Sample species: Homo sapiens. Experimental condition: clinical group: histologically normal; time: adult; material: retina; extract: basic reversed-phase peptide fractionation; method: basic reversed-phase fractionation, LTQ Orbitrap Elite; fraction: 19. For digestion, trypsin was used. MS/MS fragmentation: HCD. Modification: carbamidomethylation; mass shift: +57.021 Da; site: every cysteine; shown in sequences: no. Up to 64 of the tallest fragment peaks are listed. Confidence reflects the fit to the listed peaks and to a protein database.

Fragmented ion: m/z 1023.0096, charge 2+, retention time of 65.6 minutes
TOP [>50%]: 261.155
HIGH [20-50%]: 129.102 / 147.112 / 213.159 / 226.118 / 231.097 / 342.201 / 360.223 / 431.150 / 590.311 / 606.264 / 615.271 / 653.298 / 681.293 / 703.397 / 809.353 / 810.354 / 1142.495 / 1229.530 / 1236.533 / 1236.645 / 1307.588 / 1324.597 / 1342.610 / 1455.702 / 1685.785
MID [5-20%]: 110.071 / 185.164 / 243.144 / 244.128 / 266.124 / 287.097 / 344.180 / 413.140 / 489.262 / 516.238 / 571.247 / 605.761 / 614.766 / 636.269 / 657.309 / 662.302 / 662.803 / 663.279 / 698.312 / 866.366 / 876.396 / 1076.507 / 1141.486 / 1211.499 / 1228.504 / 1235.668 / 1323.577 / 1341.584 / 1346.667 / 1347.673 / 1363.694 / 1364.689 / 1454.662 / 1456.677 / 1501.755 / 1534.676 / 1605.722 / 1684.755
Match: SGGGGDIHQGFQ[+0.9840]SLLTEVNK
Probability: 0.90
Mods: deamidation on Q12
Elemental formula: C87H137N25O32
Theoretical neutral mass: 2043.9861 Da
Intensity explained: 64%
Cleavages seen: 13 of 19
From protein: Serpin B6 (SERPINB6, P35237)
Position in protein: 62-81
Organism: Homo sapiens
Measured neutral mass: 2044.005 Da
Matched peaks:
110.071  immonium H
129.102  y1-H2O
147.112  y1
231.097  int(TE)
243.144  y2-H2O
244.128  y2-NH3
261.155  y2
266.124  int(HQ)
287.097  int(GGGD)
344.180  int(LTE)
360.223  y3
413.140  b6-H2O
431.150  b6
489.262  y4
590.311  y5
606.264  b13-H2O^2
615.271  b13^2
653.298  a8
662.803  b14-H2O^2
663.279  b8-H2O
681.293  b8
703.397  y6
809.353  b9
866.366  b10
1142.495  b12
1211.499  b13-H2O
1229.530  b13
1236.645  y11
1324.597  b14-H2O
1342.610  b14
1347.673  y12-NH3
1364.689  y12
1455.702  b15
1501.755  y13
1685.785  b17